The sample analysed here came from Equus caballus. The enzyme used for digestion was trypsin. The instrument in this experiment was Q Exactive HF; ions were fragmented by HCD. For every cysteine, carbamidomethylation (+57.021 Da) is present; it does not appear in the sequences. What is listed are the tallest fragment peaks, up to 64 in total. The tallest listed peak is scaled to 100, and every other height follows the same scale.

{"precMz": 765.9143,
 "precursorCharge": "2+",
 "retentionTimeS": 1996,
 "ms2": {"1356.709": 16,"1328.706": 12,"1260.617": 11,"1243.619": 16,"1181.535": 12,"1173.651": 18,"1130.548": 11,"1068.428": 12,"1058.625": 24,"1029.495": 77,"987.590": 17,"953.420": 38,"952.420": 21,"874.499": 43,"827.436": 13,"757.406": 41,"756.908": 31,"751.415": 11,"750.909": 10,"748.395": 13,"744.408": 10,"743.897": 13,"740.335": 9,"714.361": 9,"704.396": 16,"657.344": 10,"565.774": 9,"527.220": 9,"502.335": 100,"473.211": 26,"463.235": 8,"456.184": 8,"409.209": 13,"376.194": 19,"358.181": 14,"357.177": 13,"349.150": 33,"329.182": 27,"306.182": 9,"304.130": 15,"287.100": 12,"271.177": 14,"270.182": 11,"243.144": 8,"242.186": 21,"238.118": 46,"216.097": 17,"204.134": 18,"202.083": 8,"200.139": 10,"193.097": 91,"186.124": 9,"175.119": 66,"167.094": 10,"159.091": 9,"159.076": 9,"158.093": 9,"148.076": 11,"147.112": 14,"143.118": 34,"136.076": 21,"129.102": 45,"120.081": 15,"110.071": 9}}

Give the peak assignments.
175.12: y1
502.34: y4
704.40: y6
874.50: y8
987.59: y9
1058.63: y10
1173.65: y11
202.08: b2
358.18: b3
473.21: b4
714.36: b7
827.44: b8
1029.50: b10
1130.55: b11
565.77: b11^2
1243.62: b12
1356.71: b13
158.09: y1-NH3
271.18: y2-NH3
456.18: b4-NH3
527.22: b5-NH3
756.91: parent-H2O^2
757.41: parent-NH3^2
357.18: internal-DALG

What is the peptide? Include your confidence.
1. SNRDALGISDTLIR, probability 0.99

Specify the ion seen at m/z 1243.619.
That's b12 at m/z 1243.619, in other words the first 12 residues (SNRDALGISDTL), charge 1+.

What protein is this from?
Cystathionine gamma-lyase (CTH, A0A9L0R180), residues 389 to 402 (not unique: other genes encoding it, 1).